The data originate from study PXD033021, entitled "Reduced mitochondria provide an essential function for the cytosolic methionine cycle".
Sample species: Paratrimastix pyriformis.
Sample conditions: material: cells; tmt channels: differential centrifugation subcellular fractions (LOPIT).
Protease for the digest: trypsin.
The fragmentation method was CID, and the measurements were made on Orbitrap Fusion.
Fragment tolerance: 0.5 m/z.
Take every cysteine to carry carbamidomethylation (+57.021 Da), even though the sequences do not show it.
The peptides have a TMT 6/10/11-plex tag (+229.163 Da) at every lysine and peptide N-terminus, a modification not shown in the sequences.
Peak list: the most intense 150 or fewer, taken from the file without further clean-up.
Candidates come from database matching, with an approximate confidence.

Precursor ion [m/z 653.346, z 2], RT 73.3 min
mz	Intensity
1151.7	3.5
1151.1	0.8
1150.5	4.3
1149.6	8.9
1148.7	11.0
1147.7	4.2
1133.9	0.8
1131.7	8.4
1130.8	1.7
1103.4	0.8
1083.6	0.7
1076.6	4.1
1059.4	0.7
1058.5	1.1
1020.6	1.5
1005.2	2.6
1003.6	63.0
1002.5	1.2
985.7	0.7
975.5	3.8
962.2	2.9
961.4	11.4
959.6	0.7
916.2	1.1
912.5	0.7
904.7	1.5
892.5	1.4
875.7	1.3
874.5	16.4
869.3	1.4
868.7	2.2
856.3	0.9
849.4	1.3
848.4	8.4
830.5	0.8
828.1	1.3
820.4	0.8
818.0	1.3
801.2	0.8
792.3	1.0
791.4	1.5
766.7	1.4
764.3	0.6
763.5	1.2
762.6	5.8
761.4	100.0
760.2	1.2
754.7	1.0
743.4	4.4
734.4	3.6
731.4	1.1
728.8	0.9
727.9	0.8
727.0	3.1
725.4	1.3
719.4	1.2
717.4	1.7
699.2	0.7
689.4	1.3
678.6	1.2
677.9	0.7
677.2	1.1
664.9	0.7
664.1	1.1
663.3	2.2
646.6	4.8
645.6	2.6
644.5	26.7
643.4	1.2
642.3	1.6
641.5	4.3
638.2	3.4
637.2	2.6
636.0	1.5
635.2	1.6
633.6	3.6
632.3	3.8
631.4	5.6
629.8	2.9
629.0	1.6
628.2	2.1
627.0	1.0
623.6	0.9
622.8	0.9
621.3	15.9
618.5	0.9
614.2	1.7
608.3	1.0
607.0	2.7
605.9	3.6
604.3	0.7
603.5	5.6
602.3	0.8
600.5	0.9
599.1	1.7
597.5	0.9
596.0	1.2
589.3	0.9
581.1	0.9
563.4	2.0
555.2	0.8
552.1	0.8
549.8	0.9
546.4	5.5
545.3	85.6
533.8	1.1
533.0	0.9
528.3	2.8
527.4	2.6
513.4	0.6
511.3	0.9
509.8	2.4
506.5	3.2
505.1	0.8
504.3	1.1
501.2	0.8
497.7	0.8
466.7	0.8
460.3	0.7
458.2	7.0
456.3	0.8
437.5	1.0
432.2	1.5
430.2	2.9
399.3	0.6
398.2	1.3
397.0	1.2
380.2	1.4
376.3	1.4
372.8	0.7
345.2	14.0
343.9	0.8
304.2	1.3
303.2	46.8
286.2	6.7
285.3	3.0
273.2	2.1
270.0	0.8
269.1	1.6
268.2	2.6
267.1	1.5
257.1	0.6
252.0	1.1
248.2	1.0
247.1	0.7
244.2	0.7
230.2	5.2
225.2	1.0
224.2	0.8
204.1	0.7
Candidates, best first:
1. DLSTDLEQR - 99%
Bond coverage: 7 of 8
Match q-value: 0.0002
Organism: Paratrimastix pyriformis
Precursor neutral mass: 1304.677 Da
Fragment assignments: [(273.2, "y4++"), (286.2, "y2-NH3"), (303.2, "y2"), (345.2, "b1"), (430.2, "a2"), (458.2, "b2"), (545.3, "y4 or b3"), (644.5, "p-H2O++"), (761.4, "y6"), (848.4, "y7"), (849.4, "y7 M+1"), (874.5, "b6"), (961.4, "y8"), (962.2, "y8 M+1"), (975.5, "a7"), (1003.6, "b7"), (1131.7, "b8")]